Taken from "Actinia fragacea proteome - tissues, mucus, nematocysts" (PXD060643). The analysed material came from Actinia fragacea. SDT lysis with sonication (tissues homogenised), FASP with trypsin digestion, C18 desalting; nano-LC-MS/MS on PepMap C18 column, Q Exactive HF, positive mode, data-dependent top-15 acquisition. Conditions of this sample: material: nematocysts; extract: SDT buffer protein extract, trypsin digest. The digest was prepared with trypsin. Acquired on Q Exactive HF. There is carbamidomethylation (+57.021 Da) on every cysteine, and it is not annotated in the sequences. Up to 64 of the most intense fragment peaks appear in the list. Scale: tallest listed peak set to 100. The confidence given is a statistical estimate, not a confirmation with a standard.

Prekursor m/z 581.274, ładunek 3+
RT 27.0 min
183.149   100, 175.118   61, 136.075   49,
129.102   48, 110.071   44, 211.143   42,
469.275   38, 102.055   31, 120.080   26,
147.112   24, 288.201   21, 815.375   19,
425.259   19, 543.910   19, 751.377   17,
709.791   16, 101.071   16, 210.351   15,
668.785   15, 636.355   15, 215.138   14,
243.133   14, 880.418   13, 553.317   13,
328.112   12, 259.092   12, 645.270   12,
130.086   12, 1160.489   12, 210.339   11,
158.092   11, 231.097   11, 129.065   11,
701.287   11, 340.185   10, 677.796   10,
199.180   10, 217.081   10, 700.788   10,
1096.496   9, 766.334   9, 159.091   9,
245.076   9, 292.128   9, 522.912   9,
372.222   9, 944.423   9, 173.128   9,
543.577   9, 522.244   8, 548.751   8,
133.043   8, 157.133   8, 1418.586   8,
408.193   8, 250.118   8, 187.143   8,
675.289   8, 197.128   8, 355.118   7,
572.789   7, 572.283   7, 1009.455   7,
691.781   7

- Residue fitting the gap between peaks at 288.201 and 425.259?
  A gap of 137.058 fits histidine (H), residue mass 137.059.

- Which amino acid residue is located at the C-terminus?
  R, arginine.

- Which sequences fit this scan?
  #1 IPIEESEEDM[Oxidation]QHIR (0.99)

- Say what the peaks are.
  175.118: y1
288.201: y2
425.259: y3
553.317: y4
815.375: y6
408.193: y6++
944.423: y7
1160.489: y9
645.270: y10++
1418.586: y11
709.791: y11++
766.334: y12++
543.577: y13+++
211.143: b2
158.092: y1-NH3
636.355: y5-CH4SO
751.377: y6-CH4SO
880.418: y7-CH4SO
1096.496: y9-CH4SO
677.796: y11-CH4SO++
700.788: y11-H2O++
701.287: y11-NH3++
183.149: a2
340.185: int PIE
101.071: Q immonium
102.055: E immonium
110.071: H immonium